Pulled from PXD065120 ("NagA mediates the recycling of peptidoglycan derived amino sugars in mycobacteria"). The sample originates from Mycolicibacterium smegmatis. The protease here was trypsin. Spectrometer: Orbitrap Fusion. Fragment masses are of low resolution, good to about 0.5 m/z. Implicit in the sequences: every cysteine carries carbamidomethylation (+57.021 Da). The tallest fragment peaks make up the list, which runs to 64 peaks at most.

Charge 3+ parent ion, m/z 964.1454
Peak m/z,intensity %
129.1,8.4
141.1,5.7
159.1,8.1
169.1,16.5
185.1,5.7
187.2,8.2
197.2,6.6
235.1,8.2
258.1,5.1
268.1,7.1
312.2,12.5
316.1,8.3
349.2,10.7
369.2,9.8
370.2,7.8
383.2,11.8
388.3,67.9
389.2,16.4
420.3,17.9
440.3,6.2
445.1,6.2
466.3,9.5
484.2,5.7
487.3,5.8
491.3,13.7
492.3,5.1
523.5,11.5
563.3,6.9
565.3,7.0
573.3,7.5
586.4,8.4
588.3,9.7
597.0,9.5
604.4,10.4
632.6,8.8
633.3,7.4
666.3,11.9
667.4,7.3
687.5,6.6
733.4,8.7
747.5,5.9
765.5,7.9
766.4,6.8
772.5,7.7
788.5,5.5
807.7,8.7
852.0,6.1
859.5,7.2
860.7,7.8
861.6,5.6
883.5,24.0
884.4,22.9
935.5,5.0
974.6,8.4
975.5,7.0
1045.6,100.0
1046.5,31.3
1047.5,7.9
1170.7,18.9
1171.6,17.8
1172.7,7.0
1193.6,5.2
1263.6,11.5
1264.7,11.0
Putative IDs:
- ADEEQKPHWAAPSTTAPVDATVTVPGSK [99%]
PTMs: none
Chemical formula: C126H196N34O44
Share of listed intensity explained: 35%
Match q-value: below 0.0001
From protein: 3-phosphoshikimate 1-carboxyvinyltransferase (aroA, I7FZ07)
Protein positions: 11-38
Order not fixed by the main ion series: A1-D2, K6-H8, W9-A10, P12-A16, P17-V18, P25-K28
Fragment assignments: 388.3 y4, 487.3 y5 +V, 588.3 y6 +T, 687.5 y7 +V, 788.5 y8 +T, 859.5 y9 +A, 974.6 y10 +D, 1170.7 y12 +PV, 187.2 b2 +AD, 316.1 b3 +E, 445.1 b4 +E, 573.3 b5 +Q, 935.5 b8 +KPH, 597.0 b10^2 +WA, 1263.6 b11 +A, 632.6 b11^2, 129.1 y1-18, 169.1 b2-18, 852.0 b16-18^2, 1193.6 b23-18^2, 159.1 W immonium, 389.2 y4 M+1, 1264.7 b11 M+1